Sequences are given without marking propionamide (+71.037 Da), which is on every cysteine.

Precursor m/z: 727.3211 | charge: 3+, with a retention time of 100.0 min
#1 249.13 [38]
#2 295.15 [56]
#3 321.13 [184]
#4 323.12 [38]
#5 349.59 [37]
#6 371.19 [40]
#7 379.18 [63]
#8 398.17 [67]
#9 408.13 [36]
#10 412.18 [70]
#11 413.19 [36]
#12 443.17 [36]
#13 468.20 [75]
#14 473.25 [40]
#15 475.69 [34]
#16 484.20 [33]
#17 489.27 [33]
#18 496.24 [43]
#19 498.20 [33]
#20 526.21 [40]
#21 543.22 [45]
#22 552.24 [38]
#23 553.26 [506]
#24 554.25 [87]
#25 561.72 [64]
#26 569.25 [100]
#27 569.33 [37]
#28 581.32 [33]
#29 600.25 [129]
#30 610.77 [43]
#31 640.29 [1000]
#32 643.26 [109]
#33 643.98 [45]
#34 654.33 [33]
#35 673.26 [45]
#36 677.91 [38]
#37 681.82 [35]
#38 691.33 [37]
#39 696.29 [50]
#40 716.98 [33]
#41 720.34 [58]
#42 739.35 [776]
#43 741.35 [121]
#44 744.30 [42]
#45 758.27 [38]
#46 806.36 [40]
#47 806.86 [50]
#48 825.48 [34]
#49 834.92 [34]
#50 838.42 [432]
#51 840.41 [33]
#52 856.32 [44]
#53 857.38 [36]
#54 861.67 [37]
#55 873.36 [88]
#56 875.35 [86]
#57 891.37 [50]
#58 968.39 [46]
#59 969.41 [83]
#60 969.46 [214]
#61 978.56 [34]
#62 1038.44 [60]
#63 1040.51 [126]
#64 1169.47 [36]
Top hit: (+42.01)-MFFTCGPNEAMVVSGFCR
Estimated confidence: very high
Monoisotopic mass: 2178.9359 Da | Backbone bonds with an ion: 10 of 17 | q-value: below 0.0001 | From protein: Flotillin-1 (FLOT1, O75955) | Precursor neutral mass: 2178.941 Da | Order not shown by the fragments: M1-F2, C5-E9, F16-R18
Peak labels:
#1 249.13 [38] <internal FT>
#2 295.15 [56] <?>
#3 321.13 [184] <b2>
#4 323.12 [38] <?>
#5 349.59 [37] <?>
#6 371.19 [40] <?>
#7 379.18 [63] <?>
#8 398.17 [67] <internal GPNE>
#9 408.13 [36] <?>
#10 412.18 [70] <internal PNEA>
#11 413.19 [36] <?>
#12 443.17 [36] <internal CGPN>
#13 468.20 [75] <b3>
#14 473.25 [40] <?>
#15 475.69 [34] <?>
#16 484.20 [33] <?>
#17 489.27 [33] <?>
#18 496.24 [43] <y3>
#19 498.20 [33] <?>
#20 526.21 [40] <?>
#21 543.22 [45] <?>
#22 552.24 [38] <?>
#23 553.26 [506] <y4>
#24 554.25 [87] <?>
#25 561.72 [64] <?>
#26 569.25 [100] <b4>
#27 569.33 [37] <?>
#28 581.32 [33] <?>
#29 600.25 [129] <?>
#30 610.77 [43] <?>
#31 640.29 [1000] <y5>
#32 643.26 [109] <?>
#33 643.98 [45] <?>
#34 654.33 [33] <?>
#35 673.26 [45] <?>
#36 677.91 [38] <?>
#37 681.82 [35] <y12-H2O^2>
#38 691.33 [37] <?>
#39 696.29 [50] <?>
#40 716.98 [33] <?>
#41 720.34 [58] <?>
#42 739.35 [776] <y6>
#43 741.35 [121] <?>
#44 744.30 [42] <?>
#45 758.27 [38] <?>
#46 806.36 [40] <y14^2>
#47 806.86 [50] <y14^2 iso1>
#48 825.48 [34] <?>
#49 834.92 [34] <?>
#50 838.42 [432] <y7>
#51 840.41 [33] <?>
#52 856.32 [44] <?>
#53 857.38 [36] <?>
#54 861.67 [37] <?>
#55 873.36 [88] <?>
#56 875.35 [86] <?>
#57 891.37 [50] <?>
#58 968.39 [46] <?>
#59 969.41 [83] <?>
#60 969.46 [214] <y8>
#61 978.56 [34] <?>
#62 1038.44 [60] <?>
#63 1040.51 [126] <y9>
#64 1169.47 [36] <?>

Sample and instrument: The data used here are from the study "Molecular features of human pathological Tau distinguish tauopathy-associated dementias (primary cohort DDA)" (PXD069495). Sample from Homo sapiens. Sample details: material: cerebral cortex; clinical group: Alzheimer disease; extract: sarkosyl-insoluble fraction. enzyme=trypsin. Acquisition instrument: timsTOF Pro.